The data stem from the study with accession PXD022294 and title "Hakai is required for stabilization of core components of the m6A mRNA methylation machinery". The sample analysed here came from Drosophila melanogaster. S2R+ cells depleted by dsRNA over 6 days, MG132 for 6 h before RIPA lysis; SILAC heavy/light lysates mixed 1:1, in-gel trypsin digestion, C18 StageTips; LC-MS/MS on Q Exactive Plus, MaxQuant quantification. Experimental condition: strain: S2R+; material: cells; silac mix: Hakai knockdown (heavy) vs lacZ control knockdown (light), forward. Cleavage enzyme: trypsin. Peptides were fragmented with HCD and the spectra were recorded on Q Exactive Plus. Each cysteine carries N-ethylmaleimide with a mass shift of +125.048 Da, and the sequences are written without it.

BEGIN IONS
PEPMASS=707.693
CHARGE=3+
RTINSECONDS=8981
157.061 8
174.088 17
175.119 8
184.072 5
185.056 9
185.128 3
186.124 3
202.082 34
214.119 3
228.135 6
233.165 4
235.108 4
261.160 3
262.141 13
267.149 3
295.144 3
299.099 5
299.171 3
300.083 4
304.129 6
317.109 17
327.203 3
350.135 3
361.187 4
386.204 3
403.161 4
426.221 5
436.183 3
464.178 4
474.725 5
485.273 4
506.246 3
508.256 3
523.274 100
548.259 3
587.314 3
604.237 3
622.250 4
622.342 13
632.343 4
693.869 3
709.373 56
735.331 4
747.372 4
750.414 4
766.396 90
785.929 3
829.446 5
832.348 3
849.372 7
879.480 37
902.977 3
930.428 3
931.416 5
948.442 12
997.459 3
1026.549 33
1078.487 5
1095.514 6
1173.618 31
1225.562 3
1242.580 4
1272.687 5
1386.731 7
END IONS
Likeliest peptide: NSDFSAINVFFLGSVPGGHR
ID confidence: confident, 99%
Modifications: none
Molecular formula: C96H141N27O28
Explained intensity: 94%
Backbone bonds with an ion: 16 of 19
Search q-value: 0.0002
Identified fragments:
ion	m/z
y5	523.274
y8	766.396
y7	709.373
y9	879.480
b2	202.082
y10	1026.549
y11	1173.618
b3	317.109
a2	174.088
y5^2	262.141
y6	622.342
b9	948.442
b2-17	185.056
y1	175.119
y13	1386.731
b8	849.372
b10	1095.514
internal IN	228.135
b9-17	931.416
y16^2	829.446
y12	1272.687
y4	426.221
b2-18	184.072
b3-18	299.099
b10-17	1078.487
internal FS	235.108
b3-17	300.083
b7	735.331
internal NVF	361.187
b4	464.178
b11	1242.580
internal FL-28	233.165
y14^2	750.414
b6	622.250
internal FF	295.144
b9-18	930.428
internal NV	214.119
y5-17	506.246
internal AIN	299.171
internal SAIN	386.204
y11^2	587.314
internal NV-28	186.124
b8-17	832.348
b6-18	604.237
internal FF-28	267.149
internal FL	261.160
internal SDF	350.135
b11-17	1225.562
y17^2	902.977
internal INV	327.203
y15^2	785.929
y13^2	693.869
a4	436.183
internal NVFF	508.256
internal AI	185.128